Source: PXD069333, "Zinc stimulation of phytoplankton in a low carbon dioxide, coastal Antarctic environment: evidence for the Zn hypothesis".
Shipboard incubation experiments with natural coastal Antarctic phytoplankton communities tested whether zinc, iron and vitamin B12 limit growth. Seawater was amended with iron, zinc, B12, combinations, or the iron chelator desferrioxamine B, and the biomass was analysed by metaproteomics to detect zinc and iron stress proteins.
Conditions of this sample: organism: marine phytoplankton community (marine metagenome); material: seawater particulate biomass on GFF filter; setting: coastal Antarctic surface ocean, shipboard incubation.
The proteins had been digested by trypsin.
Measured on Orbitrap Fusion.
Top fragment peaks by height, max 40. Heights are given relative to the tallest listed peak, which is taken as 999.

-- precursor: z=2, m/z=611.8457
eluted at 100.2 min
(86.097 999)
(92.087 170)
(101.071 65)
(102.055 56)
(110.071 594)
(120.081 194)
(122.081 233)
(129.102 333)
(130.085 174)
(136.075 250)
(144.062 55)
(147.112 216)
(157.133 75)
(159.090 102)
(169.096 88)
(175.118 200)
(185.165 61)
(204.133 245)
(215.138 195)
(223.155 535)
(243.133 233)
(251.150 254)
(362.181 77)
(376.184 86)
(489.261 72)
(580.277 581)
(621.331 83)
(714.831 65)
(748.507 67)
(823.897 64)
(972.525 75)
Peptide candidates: {"HIEIQILGDGK": 0.99}
PTMs: none
Calculated mass: 1221.6717 Da
Mass error: +4.2 ppm
Bond coverage: 6 of 10
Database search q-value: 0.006
Observed mass: 1221.677 Da
Stretches of unproven order: H1-I2, E3-Q5, G8-D9
Identified fragments:
- y1, 147.112
- y2, 204.133
- y4, 376.184
- y5, 489.261
- y9, 972.525
- b2, 251.150
- b5, 621.331
- y1-18, 129.102
- y1-17, 130.085
- b3-18, 362.181
- a2, 223.155
- IE-28 internal, 215.138
- IE internal, 243.133
- imm(L/I), 86.097
- imm(Q), 101.071
- imm(E), 102.055
- imm(H), 110.071